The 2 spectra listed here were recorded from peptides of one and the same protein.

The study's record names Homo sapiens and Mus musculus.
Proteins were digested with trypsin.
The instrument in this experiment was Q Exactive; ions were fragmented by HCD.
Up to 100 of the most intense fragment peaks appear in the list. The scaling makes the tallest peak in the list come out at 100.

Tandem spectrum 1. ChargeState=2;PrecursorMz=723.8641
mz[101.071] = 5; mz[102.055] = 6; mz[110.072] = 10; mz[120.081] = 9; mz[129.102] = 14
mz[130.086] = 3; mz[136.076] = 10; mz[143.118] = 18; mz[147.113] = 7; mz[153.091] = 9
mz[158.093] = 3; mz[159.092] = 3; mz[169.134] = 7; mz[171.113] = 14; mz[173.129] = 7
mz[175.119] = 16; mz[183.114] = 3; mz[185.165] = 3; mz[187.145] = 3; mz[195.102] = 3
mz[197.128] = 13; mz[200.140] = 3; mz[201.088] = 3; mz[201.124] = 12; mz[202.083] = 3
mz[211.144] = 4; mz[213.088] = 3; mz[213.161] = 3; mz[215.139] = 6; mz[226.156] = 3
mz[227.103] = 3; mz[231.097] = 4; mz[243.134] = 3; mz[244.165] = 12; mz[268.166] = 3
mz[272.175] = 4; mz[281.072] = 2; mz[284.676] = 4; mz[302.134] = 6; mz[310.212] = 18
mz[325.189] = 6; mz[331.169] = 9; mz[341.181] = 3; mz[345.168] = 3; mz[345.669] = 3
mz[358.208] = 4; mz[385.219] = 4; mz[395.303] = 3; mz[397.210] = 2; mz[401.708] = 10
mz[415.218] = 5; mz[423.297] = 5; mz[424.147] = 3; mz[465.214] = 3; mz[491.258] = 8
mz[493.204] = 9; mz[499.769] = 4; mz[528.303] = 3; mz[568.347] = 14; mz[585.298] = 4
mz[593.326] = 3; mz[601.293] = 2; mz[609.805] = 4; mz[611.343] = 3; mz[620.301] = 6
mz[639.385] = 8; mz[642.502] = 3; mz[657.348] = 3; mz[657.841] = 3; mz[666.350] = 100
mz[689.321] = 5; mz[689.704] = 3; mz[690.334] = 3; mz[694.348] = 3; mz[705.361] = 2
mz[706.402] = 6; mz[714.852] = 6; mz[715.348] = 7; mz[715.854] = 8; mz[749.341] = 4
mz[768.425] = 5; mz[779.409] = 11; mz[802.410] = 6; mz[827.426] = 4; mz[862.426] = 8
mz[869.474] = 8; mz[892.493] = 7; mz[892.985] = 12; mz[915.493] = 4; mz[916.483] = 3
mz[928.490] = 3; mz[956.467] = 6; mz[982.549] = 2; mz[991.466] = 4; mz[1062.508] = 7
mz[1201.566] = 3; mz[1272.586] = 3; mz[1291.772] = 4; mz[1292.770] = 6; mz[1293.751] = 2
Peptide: DLRAQ[Deamidated]LEEASSAR
Probability: 0.99
Interpreted peaks:
- 102.055: immonium E
- 158.093: y1-NH3
- 175.119: y1
- 201.124: a2
- 341.181: b6-NH3 2+
- 385.219: b3
- 491.258: y5
- 585.298: b5
- 601.293: b11 2+
- 609.805: y11 2+
- 620.301: y6
- 657.348: y12-H2O 2+
- 657.841: y12-NH3 2+
- 666.350: y12 2+
- 714.852: prec-H2O 2+
- 715.348: prec-NH3 2+
- 715.854: prec-NH3 2+ M+1
- 749.341: y7
- 827.426: b7
- 862.426: y8
- 956.467: b8
- 991.466: y9
- 1062.508: y10
- 1201.566: b11

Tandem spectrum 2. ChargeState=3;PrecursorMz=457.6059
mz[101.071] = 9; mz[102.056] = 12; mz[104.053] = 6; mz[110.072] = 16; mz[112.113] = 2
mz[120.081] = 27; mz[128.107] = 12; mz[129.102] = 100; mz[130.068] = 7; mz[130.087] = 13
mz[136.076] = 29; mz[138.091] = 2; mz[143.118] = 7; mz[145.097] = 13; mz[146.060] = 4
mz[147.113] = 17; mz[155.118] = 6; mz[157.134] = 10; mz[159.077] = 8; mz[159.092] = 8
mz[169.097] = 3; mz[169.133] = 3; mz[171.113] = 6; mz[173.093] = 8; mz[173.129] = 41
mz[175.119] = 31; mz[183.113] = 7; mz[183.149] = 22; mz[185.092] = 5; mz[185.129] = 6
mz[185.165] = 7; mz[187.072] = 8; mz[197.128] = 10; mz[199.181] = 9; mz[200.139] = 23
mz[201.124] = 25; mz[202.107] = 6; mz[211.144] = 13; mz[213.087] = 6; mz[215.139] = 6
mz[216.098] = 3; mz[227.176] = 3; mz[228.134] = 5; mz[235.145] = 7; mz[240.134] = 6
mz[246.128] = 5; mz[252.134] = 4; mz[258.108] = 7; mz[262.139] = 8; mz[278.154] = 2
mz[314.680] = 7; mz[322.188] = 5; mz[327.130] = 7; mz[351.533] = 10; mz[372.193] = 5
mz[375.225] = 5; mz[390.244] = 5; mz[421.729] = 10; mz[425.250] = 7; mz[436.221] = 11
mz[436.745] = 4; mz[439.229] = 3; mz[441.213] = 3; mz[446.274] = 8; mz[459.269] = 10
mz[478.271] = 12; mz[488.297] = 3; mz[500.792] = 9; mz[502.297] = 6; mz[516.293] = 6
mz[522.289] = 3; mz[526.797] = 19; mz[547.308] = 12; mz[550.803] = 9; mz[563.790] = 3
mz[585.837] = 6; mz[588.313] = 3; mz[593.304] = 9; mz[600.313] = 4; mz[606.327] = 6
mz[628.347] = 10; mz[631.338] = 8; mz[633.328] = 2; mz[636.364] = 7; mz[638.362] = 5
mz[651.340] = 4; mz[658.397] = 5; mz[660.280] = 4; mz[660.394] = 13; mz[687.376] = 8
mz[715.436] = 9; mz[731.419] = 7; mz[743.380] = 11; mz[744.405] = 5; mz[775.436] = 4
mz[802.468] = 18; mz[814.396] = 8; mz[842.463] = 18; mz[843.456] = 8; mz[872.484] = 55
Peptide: VTVAKPDLTSALR
Probability: 0.99
Interpreted peaks:
- 173.129: a2
- 175.119: y1
- 183.113: b2-H2O
- 201.124: b2
- 322.188: y6-NH3 2+
- 436.745: y8 2+
- 446.274: y4
- 500.792: y9 2+
- 585.837: y11 2+
- 636.364: y12 2+
- 660.394: y6
- 775.436: y7
- 872.484: y8

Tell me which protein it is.
Alpha-internexin (INA, Q16352, Homo sapiens).

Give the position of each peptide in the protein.
DLRAQLEEASSAR (149-161), VTVAKPDLTSALR (254-266).

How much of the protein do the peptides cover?
Together they cover 26 out of 499 residues (5%).